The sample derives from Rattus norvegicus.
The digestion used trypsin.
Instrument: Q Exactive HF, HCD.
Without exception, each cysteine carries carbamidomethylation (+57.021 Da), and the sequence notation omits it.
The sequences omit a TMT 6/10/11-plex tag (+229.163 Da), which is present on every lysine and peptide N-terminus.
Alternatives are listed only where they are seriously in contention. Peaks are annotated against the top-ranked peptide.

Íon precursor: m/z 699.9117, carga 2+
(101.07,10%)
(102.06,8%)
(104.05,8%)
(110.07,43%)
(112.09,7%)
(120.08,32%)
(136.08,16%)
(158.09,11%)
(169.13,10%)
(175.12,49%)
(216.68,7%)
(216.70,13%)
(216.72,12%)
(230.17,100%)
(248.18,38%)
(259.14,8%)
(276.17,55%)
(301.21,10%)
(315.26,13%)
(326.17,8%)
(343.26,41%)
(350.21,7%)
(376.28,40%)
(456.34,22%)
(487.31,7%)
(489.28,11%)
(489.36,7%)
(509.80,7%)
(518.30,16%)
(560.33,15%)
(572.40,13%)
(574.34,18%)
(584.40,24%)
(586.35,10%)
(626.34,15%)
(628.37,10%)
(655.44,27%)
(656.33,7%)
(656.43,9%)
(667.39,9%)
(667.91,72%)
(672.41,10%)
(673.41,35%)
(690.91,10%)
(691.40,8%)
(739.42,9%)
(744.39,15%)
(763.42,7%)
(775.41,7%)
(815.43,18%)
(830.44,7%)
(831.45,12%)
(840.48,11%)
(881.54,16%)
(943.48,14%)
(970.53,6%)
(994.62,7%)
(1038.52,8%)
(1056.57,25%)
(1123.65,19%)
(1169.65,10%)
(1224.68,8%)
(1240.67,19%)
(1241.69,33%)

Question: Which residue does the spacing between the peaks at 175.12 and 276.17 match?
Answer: The residue matching the gap of 101.05 is threonine (T), residue mass 101.05.

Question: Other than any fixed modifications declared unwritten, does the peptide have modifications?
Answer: Nope.

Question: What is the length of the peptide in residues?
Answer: It contains 10 residues.

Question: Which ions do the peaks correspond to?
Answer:
175.12  y1
276.17  y2
518.30  y4
744.39  y6
815.43  y7
943.48  y8
1056.57  y9
343.26  b1
456.34  b2
584.40  b3
655.44  b4
881.54  b6
994.62  b7
1123.65  b8
158.09  y1-17
259.14  y2-17
315.26  a1
690.91  p-18^2
691.40  p-17^2
101.07  Q immonium
102.06  E immonium
112.09  R-17 immonium
230.17  cleaved tag

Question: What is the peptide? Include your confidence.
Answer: LLQAPELETR (0.99)

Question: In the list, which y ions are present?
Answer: y1, y2, y4, y6, y7, y8 and y9.

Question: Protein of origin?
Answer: NAD(+) hydrolase SARM1 (Sarm1, D3ZUM2), residues 132 to 141.